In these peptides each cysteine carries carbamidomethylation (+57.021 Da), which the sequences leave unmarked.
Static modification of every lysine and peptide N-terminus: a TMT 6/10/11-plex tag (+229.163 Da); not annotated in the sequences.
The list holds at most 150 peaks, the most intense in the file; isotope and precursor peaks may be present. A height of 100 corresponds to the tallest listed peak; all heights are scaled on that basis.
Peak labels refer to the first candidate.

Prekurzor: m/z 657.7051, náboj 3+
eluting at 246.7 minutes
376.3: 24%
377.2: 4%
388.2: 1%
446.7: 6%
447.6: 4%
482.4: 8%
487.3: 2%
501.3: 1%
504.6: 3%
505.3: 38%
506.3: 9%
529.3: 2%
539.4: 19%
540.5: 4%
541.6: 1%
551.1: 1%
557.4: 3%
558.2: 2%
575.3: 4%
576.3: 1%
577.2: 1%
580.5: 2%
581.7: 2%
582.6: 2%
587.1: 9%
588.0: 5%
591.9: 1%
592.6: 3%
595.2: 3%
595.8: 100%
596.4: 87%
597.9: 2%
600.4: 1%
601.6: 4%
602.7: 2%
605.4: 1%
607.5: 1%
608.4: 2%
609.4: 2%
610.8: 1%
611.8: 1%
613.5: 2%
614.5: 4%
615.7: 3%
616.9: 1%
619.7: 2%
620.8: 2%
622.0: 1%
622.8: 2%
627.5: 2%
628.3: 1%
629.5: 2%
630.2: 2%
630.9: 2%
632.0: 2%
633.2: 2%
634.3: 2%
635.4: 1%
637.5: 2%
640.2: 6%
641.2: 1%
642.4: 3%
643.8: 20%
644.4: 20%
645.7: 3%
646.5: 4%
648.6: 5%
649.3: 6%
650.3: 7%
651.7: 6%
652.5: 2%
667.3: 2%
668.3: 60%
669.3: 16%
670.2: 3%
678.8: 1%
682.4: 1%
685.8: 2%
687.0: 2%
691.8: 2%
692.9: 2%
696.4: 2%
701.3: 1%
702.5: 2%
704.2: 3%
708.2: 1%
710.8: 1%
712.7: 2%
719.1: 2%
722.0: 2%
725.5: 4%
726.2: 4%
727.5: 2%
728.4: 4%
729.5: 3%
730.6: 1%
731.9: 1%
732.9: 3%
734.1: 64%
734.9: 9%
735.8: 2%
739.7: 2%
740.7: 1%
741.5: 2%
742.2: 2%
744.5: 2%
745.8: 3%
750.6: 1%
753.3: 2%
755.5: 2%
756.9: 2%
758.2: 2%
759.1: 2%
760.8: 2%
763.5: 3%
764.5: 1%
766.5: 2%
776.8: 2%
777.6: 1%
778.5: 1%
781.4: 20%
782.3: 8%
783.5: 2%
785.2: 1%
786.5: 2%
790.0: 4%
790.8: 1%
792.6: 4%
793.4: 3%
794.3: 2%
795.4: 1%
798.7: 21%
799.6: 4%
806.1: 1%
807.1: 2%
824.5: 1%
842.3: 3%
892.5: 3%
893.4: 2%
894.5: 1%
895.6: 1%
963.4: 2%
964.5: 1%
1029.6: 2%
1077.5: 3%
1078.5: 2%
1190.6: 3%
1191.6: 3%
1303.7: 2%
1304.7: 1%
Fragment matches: 376.3 [y1+], 377.2 [y1+ isotope], 505.3 [y2+], 506.3 [y2+ isotope], 539.4 [b8++], 575.3 [b3+], 576.3 [b3+ isotope], 587.1 [b9-H2O++], 595.8 [b9++], 643.8 [b10-H2O++ or b10-NH3++], 644.4 [b4-H2O+], 668.3 [y3+], 669.3 [y3+ isotope], 734.1 [b11++], 781.4 [y4+], 782.3 [y4+ isotope], 798.7 [b12++], 892.5 [b6+], 893.4 [b6+ isotope], 963.4 [b7+], 964.5 [b7+ isotope], 1077.5 [b8+], 1078.5 [b8+ isotope], 1190.6 [b9+], 1191.6 [b9+ isotope]
What it could be:
1. TLMSMVANLLYEK (confidence 0.99)
Modified residues: only the fixed ones
Calculated monoisotopic mass: 1970.0986 Da
Error: -2.6 ppm
Explained intensity: 55%
Bonds covered: 8 of 12
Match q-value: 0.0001
Precursor neutral mass: 1970.093 Da
Residues whose order the peaks leave open: T1-M3, S4-V6

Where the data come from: The analysed material came from Rattus norvegicus. Experimental condition: strain: Han Wistar (RjHan:WI); time: 12 weeks on diet; diet: CDAA and CSAA animals mixed in one TMT plex. The digesting enzyme was trypsin. Acquired on Orbitrap Fusion Lumos with CID. Fragment masses are of low resolution, good to about 0.5 m/z.